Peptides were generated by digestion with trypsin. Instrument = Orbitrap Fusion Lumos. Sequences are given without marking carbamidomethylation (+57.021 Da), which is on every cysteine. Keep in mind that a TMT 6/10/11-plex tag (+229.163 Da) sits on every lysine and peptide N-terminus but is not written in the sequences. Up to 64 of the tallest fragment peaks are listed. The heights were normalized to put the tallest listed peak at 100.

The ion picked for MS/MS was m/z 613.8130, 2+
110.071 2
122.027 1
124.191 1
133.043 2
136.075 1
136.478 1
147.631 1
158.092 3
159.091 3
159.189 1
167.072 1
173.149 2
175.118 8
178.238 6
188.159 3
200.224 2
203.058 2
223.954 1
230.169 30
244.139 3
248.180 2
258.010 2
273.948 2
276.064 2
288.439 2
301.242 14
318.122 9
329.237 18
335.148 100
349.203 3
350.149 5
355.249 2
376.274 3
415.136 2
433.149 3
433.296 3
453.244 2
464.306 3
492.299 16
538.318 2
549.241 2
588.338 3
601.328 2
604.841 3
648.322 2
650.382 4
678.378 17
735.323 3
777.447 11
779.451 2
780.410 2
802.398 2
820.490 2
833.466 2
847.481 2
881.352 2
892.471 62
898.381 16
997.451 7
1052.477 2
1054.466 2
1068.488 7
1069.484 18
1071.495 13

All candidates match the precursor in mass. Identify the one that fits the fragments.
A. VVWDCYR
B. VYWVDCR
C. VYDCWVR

Answer: B

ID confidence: 0.99
Peak identities: {"immonium C(cam)": 133.043, "immonium Y": 136.075, "y1-NH3": 158.092, "immonium W": 159.091, "y1": 175.118, "tag ion": 230.169, "int. DC": 276.064, "a1": 301.242, "y2-NH3": 318.122, "b1": 329.237, "y2": 335.148, "int. YW": 350.149, "y3-NH3": 433.149, "a2": 464.306, "b2": 492.299, "y4": 549.241, "a3": 650.382, "b3": 678.378, "y5": 735.323, "b4": 777.447, "y6-NH3": 881.352, "b5": 892.471, "y6": 898.381}